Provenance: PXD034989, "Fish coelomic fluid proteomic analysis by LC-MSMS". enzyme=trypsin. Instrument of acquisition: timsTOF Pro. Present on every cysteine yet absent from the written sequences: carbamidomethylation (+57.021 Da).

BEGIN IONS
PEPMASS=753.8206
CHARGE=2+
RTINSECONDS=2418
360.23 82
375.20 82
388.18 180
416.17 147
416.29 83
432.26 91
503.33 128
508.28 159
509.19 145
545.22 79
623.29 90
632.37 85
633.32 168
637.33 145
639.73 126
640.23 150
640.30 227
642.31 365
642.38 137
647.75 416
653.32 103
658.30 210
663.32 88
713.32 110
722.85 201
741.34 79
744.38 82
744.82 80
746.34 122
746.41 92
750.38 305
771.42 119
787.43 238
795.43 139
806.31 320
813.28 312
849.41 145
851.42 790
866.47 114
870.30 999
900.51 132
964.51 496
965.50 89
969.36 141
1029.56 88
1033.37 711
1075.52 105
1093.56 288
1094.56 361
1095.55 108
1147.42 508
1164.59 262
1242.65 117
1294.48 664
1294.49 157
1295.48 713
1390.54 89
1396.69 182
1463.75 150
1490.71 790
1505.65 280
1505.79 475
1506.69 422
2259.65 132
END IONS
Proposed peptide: VIFNYGCM[+15.9949]EDSR
Confidence in the match: 0.90
Chemical formula: C63H95N17O22S2 | Theoretical neutral mass: 1505.6279 Da | Precursor mass error: -0.8 ppm | Intensity explained: 35% | Bonds covered: 5 of 11 | Precursor neutral mass: 1505.627 Da | Order not fixed by the main ion series: V1-I2, C7-R12
Fragment assignments: b3 at 360.23, internal IFN at 375.20, b5 at 637.33, y10++ at 647.75, precursor-H2O++ at 744.82, y7-CH4SO at 806.31, y6 at 813.28, y7 at 870.30, y8-CH4SO at 969.36, y8 at 1033.37, y9 at 1147.42, y10 at 1294.48, y10 13C at 1295.48, y11-NH3 at 1390.54